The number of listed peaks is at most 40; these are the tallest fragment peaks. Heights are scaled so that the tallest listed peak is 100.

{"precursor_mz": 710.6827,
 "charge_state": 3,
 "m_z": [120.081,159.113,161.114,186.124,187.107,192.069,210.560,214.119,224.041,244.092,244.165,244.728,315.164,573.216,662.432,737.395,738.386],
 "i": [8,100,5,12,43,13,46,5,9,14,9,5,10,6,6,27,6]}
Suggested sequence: SVAGDVVSSTFDEVPENHIK
Confidence: tentative
Observed mass: 2129.026 Da
Peak annotations:
737.395  y6
187.107  b2
315.164  b4
159.113  a2
244.092  EN internal
120.081  imm F

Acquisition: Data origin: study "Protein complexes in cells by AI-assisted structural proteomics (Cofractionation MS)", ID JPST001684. This one is from Bacillus subtilis subsp. subtilis str. 168. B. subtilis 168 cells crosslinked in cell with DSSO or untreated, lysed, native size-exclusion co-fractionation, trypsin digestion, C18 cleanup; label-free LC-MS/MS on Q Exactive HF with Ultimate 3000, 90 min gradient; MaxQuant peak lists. Sample details: strain: 168. Peptides were produced with trypsin as the protease.